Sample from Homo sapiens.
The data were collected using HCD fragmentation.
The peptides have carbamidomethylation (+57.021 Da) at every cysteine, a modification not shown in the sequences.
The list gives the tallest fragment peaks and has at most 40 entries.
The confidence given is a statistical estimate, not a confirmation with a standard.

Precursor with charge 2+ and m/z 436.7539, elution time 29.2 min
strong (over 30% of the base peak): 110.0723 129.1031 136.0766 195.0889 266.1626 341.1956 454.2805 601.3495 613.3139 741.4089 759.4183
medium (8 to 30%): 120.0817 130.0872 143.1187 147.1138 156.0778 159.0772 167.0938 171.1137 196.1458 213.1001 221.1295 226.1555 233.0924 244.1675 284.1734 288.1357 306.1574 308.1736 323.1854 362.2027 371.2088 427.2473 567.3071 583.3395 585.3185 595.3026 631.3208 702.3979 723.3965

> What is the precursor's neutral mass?
Neutral mass = 2 × (m/z − 1.00728) = 871.493 Da.

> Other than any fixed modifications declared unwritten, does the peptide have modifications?
No, none.

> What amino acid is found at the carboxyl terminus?
Lysine, i.e. K.

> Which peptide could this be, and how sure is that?
IGTFLGHK, probability 99%

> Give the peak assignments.
imm. H at 110.0723, imm. F at 120.0817, y1-18 at 129.1031, y1-17 at 130.0872, a2 at 143.1187, y1 at 147.1138, int(GT) at 159.0772, int(GH-28) at 167.0938, b2 at 171.1137, int(GH) at 195.0889, a3 at 244.1675, y2-18 at 266.1626, y2 at 284.1734, int(LGH) at 308.1736, y3-18 at 323.1854, y3 at 341.1956, y7-18^2 at 371.2088, y4 at 454.2805, y5 at 601.3495, y6 at 702.3979, y7-18 at 741.4089, y7 at 759.4183

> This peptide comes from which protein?
Serine-threonine kinase receptor-associated protein (STRAP, Q9Y3F4), residues 52 to 59.

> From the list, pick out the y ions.
y1, y2, y3, y4, y5, y6 and y7.

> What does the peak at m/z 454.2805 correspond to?
m/z 454.2805 is identified as y4, representing the last 4 residues (LGHK), charge 1+.

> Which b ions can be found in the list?
b2.